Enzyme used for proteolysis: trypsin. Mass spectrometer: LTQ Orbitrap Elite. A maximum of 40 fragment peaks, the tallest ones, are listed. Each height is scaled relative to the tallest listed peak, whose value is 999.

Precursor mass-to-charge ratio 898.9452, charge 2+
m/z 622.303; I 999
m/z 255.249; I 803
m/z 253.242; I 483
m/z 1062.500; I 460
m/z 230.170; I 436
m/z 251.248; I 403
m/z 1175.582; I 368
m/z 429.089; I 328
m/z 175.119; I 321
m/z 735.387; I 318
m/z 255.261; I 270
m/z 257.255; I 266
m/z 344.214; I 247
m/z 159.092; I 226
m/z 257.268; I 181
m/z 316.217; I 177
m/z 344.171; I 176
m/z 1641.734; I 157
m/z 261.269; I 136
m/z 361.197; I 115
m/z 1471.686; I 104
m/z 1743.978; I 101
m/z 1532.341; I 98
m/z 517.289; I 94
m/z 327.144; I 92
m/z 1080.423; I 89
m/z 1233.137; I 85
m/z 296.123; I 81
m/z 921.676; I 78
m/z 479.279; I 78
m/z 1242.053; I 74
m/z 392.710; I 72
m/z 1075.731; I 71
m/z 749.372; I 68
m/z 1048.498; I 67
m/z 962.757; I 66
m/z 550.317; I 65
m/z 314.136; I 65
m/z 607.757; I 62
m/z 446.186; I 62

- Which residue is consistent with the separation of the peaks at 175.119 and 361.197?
  The match is tryptophan (W): gap 186.078, residue mass 186.079.

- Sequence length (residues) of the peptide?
  13 amino acid residues.

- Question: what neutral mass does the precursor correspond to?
  Subtract 1.00728 from the m/z and multiply the result by 2: 1795.876 Da.

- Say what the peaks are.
  159.092 -> imm. W, 175.119 -> y1, 230.170 -> tag ion, 296.123 -> int. PSE-H2O, 314.136 -> int. PSE, 316.217 -> a1, 344.171 -> y2-NH3, 344.214 -> b1, 361.197 -> y2, 479.279 -> a2, 517.289 -> y4, 622.303 -> b3, 735.387 -> b4, 749.372 -> y6, 1048.498 -> b7, 1062.500 -> y9, 1175.582 -> y10

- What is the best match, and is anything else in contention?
  (tmt)-NYDIPSEMTGVWR
P(correct): 0.99

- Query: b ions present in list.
  b1, b3, b4 and b7.

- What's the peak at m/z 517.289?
  m/z 517.289, ion y4, the last 4 residues (GVWR), charge 1+.

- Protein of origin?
  Chloride intracellular channel protein (A0A3Q2FUC2), residues 373 to 385 (not unique: other genes encoding it, 1).

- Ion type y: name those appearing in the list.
  y1, y2, y4, y6, y9 and y10.